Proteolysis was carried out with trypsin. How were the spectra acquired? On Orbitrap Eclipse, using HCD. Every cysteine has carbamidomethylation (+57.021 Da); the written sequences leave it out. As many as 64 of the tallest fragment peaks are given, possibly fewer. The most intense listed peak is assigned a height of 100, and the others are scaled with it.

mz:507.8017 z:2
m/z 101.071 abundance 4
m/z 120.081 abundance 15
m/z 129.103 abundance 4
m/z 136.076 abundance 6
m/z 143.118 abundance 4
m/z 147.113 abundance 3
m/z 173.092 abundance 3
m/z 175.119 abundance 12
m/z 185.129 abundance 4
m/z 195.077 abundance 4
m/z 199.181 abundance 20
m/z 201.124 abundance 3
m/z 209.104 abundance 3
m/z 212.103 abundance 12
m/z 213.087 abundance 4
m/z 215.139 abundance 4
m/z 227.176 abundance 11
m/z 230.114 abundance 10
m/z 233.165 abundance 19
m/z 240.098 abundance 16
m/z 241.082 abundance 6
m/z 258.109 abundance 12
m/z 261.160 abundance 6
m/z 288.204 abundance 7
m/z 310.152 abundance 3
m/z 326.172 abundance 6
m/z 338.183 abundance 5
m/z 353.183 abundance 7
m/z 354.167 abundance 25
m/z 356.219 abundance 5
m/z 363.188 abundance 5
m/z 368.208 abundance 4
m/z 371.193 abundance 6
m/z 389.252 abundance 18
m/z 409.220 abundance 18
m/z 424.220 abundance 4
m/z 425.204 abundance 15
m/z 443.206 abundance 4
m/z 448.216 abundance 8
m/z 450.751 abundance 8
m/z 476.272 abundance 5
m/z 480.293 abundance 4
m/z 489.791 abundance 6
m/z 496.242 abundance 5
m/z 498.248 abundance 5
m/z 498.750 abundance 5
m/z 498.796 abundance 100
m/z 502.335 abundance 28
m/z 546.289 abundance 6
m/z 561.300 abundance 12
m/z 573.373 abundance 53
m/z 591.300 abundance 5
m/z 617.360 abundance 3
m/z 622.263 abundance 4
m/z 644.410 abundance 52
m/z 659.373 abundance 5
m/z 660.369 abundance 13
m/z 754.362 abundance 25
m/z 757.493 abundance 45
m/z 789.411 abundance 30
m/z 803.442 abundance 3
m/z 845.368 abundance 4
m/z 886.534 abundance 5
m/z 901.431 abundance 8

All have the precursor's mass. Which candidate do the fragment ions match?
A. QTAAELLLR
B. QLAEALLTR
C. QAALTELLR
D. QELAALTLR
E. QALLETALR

It is D, QELAALTLR. How many b and y ions match? 4 for A, 5 for B, 3 for C, 10 for D and 3 for E.

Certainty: 0.99
Peak identities:
- 175.119: y(1)+
- 288.204: y(2)+
- 389.252: y(3)+
- 502.335: y(4)+
- 573.373: y(5)+
- 644.410: y(6)+
- 757.493: y(7)+
- 886.534: y(8)+
- 258.109: b(2)+
- 371.193: b(3)+
- 240.098: b(2)-H2O+
- 241.082: b(2)-NH3+
- 353.183: b(3)-H2O+
- 354.167: b(3)-NH3+
- 424.220: b(4)-H2O+
- 425.204: b(4)-NH3+
- 496.242: b(5)-NH3+
- 101.071: a(1)+
- 230.114: a(2)+
- 498.796: prec-H2O++
- 185.129: internal-LA
- 215.139: internal-LT
Likely co-fragmented peptide: LFYDISEK, 2+, precursor 507.76. Ions: y(1)+ 147.113, b(2)+ 261.160, y(3)+ 363.188, y(4)+ 476.272, y(5)+ 591.300, y(6)+ 754.362, y(7)+ 901.431